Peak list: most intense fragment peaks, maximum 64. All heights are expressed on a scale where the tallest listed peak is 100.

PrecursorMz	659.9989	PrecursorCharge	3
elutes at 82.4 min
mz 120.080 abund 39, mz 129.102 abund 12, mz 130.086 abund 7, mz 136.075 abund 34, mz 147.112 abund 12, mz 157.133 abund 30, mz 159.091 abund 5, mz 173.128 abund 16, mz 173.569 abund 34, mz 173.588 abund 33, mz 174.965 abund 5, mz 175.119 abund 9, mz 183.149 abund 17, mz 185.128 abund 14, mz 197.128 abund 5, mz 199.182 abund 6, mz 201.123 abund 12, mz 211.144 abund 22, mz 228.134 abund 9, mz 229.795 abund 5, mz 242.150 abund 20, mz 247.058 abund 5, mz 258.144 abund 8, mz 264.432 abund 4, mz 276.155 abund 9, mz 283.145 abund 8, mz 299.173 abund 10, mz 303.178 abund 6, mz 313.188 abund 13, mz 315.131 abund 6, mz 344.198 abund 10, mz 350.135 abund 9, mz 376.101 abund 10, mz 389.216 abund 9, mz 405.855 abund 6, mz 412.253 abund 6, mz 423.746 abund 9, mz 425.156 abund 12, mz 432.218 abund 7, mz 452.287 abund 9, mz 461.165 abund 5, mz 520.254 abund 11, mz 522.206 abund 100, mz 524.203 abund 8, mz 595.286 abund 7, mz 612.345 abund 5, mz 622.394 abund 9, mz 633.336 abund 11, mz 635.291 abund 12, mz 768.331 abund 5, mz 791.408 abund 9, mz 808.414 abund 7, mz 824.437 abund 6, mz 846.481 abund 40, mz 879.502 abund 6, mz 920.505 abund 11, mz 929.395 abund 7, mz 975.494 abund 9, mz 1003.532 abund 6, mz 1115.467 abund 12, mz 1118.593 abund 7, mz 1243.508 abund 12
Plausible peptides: {"AIGAVPLIQGEYMIPC[Methylthio]EK": "high"}
Modified residues: methylthio (MMTS) blocking on C16
Elemental formula: C88H144N20O25S3
Mass error: -1.3 ppm
Bonds covered: 13 of 17
Observed mass: 1976.975 Da
Order not shown by the fragments: A1-I2, P6-L7, G10-E11, Y12-M13
Peaks accounted for: 147.112: y1, 276.155: y2, 425.156: y3, 522.206: y4, 635.291: y5, 929.395: y7, 1115.467: y9, 1243.508: y10, 185.128: b2, 242.150: b3, 313.188: b4, 412.253: b5, 622.394: b7, 129.102: y1-H2O, 130.086: y1-NH3, 258.144: y2-H2O, 157.133: a2, 228.134: int. GAV, 299.173: int. IQG, 315.131: int. QGE, 350.135: int. GEY, 376.101: int. PC[Methylthio]E, 452.287: int. PLIQ, 136.075: immonium Y

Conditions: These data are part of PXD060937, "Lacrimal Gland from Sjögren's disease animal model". The material is from Mus musculus. Sample conditions: material: lacrimal gland; strain: BALB/c; health: healthy control; time: 38 weeks of age; extract: urea lysate, S-Trap tryptic digest. The digest was prepared with trypsin. The spectra come from Orbitrap Fusion ETD, and fragmentation was by HCD.